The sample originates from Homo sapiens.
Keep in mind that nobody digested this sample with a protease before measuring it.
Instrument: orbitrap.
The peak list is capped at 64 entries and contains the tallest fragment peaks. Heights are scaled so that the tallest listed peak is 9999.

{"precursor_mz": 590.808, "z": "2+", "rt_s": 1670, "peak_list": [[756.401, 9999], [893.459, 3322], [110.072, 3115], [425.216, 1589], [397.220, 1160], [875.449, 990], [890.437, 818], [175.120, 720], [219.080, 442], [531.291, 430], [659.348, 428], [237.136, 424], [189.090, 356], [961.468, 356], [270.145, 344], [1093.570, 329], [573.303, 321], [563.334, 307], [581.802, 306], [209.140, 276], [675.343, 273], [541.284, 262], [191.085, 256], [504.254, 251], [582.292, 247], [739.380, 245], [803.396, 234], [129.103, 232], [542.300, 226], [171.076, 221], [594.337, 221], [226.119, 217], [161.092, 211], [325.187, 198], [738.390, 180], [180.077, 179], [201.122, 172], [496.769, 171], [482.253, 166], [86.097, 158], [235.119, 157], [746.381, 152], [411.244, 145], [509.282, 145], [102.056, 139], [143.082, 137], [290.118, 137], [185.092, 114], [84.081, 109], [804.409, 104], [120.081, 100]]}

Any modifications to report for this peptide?
Negative.

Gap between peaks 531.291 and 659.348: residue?
Observed difference: 128.057. Matching residue: glutamine (Q). Residue mass: 128.059.

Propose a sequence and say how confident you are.
STVHPQGLGER - 99%

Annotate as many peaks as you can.
86.097 = imm(L/I) | 102.056 = imm(E) | 110.072 = imm(H) | 161.092 = a2 | 171.076 = b2-H2O | 175.120 = y1 | 189.090 = b2 | 201.122 = internal TV | 209.140 = internal VH-CO | 226.119 = internal PQ | 235.119 = internal HP | 237.136 = internal VH | 270.145 = b3-H2O | 397.220 = a4 | 425.216 = b4 | 496.769 = y9 2+ | 504.254 = b5-H2O | 531.291 = y5 | 581.802 = p-H2O 2+ | 582.292 = p-NH3 2+ | 659.348 = y6 | 738.390 = y7-H2O | 739.380 = y7-NH3 | 756.401 = y7 | 875.449 = y8-H2O | 893.459 = y8 | 1093.570 = y10

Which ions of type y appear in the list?
y1, y5, y6, y7, y8, y9 and y10.

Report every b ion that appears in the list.
b2 and b4.